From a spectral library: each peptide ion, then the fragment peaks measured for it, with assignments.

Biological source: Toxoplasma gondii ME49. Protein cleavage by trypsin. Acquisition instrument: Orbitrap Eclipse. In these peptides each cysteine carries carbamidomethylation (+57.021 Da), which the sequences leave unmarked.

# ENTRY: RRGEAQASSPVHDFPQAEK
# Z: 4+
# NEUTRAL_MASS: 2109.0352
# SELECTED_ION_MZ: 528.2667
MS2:
110.071: 40.6 immonium H, 129.102: 28.8 y1-H2O, 147.113: 19.9 y1, 169.133: 27.0, 185.129: 18.3
217.137: 29.1, 226.119: 14.0 internal-PQ, 258.146: 13.9 y2-H2O, 385.731: 42.4, 397.176: 22.4
426.217: 16.3, 427.249: 14.1, 436.255: 35.6, 458.241: 13.0, 463.235: 25.3 b9-H2O^2+
464.565: 75.8 b13^3+, 472.240: 49.2 b9^2+, 479.264: 40.3, 486.234: 35.5 y8^2+, 504.591: 16.1
513.589: 33.9 b14^3+, 519.310: 17.9, 520.767: 15.5 b10^2+, 524.014: 12.7 precursor-NH3^4+, 545.941: 12.8 b15^3+
556.304: 69.1, 570.302: 100.0, 572.306: 38.1 y5, 588.626: 24.2 b16^3+, 612.270: 15.6
683.295: 43.7, 696.343: 37.4 b13^2+, 719.375: 24.9 y6, 769.881: 25.9 b14^2+, 770.450: 51.8
794.328: 14.1, 811.355: 56.0, 834.403: 32.5 y7, 871.502: 14.6, 971.458: 21.8 y8
END
Confidence: almost certain